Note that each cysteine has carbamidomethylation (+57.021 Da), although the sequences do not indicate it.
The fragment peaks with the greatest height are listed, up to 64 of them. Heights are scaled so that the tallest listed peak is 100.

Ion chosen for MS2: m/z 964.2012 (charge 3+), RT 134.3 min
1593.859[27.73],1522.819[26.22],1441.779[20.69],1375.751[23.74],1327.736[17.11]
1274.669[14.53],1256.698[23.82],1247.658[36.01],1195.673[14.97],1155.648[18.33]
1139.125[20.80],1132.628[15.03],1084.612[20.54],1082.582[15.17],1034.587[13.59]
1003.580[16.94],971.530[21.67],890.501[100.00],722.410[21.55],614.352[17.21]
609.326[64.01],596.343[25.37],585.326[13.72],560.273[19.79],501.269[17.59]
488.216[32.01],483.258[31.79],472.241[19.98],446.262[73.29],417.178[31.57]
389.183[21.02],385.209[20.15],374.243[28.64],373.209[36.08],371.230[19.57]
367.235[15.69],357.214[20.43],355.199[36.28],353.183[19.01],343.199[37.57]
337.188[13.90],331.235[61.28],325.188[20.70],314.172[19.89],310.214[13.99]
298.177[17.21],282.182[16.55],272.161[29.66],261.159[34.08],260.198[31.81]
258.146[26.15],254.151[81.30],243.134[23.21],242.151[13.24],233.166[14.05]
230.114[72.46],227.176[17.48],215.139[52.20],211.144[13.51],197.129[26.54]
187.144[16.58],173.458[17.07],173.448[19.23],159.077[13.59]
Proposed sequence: GTITQIISAVVDVAFKDELPAIYN[+0.9840]ALK (prob. 0.99)
PTMs: deamidation on N24; Molecular formula: C133H216N30O41; Monoisotopic mass: 2889.5739 Da; Explained intensity: 73%; Backbone bonds with an ion: 18 of 26; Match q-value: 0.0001; Protein: ATP synthase subunit beta (atpD, D5RBY9); Taxon: Fusobacterium nucleatum; Observed mass: 2889.582 Da
Identified fragments: 159.08: b2, 187.14: int(TI-CO), 197.13: int(TI-H2O), 211.14: int(LP), 215.14: int(TI), 227.18: int(II), 230.11: int(TQ), 242.15: int(QI), 243.13: int(EL), 254.15: b3-H2O, 258.15: int(SAV), 260.20: y2, 272.16: b3, 282.18: int(LPA), 314.17: int(VVD), 325.19: int(ITQ-H2O), 331.24: y3, 343.20: int(ITQ), 355.20: b4-H2O, 357.21: int(SAVV), 371.23: int(ISAV), 373.21: b4, 385.21: int(AVVD), 446.26: y4, 483.26: b5-H2O, 501.27: b5, 560.27: int(PAIYN[+0.9840]), 596.34: b6-H2O, 609.33: y5, 614.35: b6, 722.41: y6, 890.50: y8, 1003.58: y9, 1082.58: y20(2+), 1132.63: y10, 1139.13: y21(2+), 1195.67: y22(2+), 1247.66: y11, 1375.75: y12, 1522.82: y13, 1593.86: y14

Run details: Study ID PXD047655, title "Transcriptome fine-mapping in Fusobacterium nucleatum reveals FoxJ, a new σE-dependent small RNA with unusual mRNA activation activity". Species: Fusobacterium nucleatum subsp. nucleatum ATCC 23726. Sample details: strain: ATCC 23726; material: cells; genome: NZ_CP028109.1. Proteolysis was carried out with trypsin. Instrument: Orbitrap Fusion, HCD.